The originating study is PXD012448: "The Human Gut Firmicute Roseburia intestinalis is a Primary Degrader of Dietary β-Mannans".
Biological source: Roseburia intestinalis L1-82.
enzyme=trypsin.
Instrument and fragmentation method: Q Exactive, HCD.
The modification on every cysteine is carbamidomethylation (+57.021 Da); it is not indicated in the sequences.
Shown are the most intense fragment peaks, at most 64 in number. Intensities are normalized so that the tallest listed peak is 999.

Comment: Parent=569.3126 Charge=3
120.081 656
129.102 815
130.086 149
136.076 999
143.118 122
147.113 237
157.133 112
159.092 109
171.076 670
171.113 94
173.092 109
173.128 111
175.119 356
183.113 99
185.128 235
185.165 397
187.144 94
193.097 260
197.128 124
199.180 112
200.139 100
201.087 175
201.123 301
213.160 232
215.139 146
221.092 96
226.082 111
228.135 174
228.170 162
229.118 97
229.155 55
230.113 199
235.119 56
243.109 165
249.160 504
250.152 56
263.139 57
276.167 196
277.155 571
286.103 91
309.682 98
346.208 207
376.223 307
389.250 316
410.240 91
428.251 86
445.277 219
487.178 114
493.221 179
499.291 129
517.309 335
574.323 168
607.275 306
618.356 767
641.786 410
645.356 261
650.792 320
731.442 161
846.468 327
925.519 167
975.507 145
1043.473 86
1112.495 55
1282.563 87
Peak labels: {"y1 +R": 175.12, "y2 +T": 276.17, "y3 +I": 389.25, "y4 +Q": 517.31, "y5 +T": 618.36, "y5(2+)": 309.68, "y6 +I": 731.44, "y7 +D": 846.47, "y8 +E": 975.51, "b2 +LY": 277.16, "b3 +V": 376.22, "y4-H2O(2+)": 250.15, "a2": 249.16, "int. NQED": 487.18, "immonium Y": 136.08}
Candidate: LYVINQEDITQITR
Estimated probability: 99%
Calculated mass: 1704.9046 Da; Error: +6.6 ppm; Matched intensity: 36%; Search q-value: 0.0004; Neutral mass: 1704.916 Da; Stretches of unproven order: L1-Y2, I4-Q6